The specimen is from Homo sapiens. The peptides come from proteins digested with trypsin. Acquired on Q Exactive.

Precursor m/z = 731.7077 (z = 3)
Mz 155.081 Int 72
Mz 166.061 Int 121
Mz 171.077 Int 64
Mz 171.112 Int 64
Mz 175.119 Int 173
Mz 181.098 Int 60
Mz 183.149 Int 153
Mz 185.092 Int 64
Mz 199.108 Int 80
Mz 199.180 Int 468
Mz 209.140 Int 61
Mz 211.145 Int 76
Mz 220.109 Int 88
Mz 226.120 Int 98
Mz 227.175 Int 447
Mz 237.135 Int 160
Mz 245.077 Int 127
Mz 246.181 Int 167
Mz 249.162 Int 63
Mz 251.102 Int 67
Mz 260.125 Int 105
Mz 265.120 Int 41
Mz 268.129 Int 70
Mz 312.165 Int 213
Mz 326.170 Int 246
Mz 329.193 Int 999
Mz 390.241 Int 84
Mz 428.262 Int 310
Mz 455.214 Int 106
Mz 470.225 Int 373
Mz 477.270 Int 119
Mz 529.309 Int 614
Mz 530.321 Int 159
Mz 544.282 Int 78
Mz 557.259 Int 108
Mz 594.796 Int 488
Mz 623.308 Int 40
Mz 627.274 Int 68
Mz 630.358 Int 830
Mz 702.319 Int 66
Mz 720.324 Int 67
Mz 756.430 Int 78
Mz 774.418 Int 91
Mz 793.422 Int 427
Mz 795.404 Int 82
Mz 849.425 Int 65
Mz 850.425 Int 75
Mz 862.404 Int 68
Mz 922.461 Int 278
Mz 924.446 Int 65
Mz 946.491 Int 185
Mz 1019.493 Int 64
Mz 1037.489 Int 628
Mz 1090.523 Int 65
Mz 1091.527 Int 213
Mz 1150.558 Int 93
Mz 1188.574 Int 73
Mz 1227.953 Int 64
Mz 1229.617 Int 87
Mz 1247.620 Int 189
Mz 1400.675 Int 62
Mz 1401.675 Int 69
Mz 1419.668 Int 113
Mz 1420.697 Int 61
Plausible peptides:
1. IIYSPTVGDPIDEYTTVPGR - 99%
Monoisotopic mass: 2192.1001 Da
Bond coverage: 14 of 19
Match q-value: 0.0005
Source protein: Collagen alpha-1(XII) chain (COL12A1, Q99715)
Protein's organism: Homo sapiens
Observed mass: 2192.101 Da
Order not shown by the fragments: P5-V7, G8-D9, P18-G19
Annotation: 155.08 [internal-PG] | 171.11 [internal-PT-CO] | 175.12 [y1+] | 181.10 [internal-PT-H2O] | 183.15 [internal-PI-CO] | 185.09 [internal-SP] | 199.11 [internal-PT] | 199.18 [a2+] | 211.15 [internal-PI] | 227.18 [b2+] | 245.08 [internal-DE] | 251.10 [internal-YS] | 265.12 [internal-YT] | 312.17 [y3-NH3+] | 326.17 [internal-DPI] | 329.19 [y3+] | 390.24 [b3+] | 428.26 [y4+] | 455.21 [internal-PIDE] | 470.23 [internal-PTVGD] | 477.27 [b4+] | 529.31 [y5+] | 630.36 [y6+] | 756.43 [b7-H2O+] | 793.42 [y7+] | 922.46 [y8+] | 946.49 [b9+] | 1037.49 [y9+] | 1150.56 [y10+] | 1229.62 [y11-H2O+] | 1247.62 [y11+] | 1401.68 [y13-H2O+] | 1419.67 [y13+]